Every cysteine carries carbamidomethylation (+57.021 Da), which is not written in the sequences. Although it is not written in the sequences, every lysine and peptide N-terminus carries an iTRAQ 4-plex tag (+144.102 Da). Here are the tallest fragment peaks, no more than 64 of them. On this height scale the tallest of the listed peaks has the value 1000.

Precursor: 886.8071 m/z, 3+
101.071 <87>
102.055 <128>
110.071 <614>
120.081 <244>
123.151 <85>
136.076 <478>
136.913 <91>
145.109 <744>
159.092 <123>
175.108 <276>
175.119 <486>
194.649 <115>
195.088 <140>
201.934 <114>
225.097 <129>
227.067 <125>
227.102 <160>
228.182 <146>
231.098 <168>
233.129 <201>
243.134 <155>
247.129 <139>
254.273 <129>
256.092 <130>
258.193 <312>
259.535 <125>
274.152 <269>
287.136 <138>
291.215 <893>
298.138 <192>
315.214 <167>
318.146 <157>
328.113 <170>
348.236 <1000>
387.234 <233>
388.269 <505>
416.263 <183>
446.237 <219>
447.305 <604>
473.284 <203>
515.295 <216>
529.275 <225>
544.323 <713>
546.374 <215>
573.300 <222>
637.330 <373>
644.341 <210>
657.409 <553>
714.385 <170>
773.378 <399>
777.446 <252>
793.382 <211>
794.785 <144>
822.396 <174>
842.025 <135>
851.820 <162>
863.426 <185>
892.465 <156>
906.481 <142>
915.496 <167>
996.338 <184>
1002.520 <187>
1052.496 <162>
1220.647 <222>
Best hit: ISAGAIEESVLSHGTVADCAVVGK, 99%
Mods: only the fixed ones
Monoisotopic mass: 2657.3938 Da
Error: +2.1 ppm
Explained intensity: 52%
Bonds covered: 14 of 23
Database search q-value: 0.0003
Protein match: Acyl-CoA synthetase short-chain family member 3, mitochondrial (Acss3, Q14DH7)
Location: 561-584
Measured neutral mass: 2657.399 Da
Explained peaks:
y1 291.22
y2 348.24
y3 447.31
y4 546.37
y6 777.45
y7 892.47
y11 1220.65
b1 258.19
b3 416.26
b4 473.28
b5 544.32
b6 657.41
b8 915.50
b9 1002.52
y10-H2O^2 573.30
a3 388.27
int. HG 195.09
int. SH 225.10
int. IE 243.13
int. SAGA 287.14
E immonium 102.06
H immonium 110.07
intact tag 145.11

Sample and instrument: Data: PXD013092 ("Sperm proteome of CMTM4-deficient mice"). The sample material stems from Mus musculus. Sample details: material: sperm; itraq mix: Cmtm4 knockout and wild type. Protein digestion was performed with trypsin. What were the spectra measured on? Q Exactive.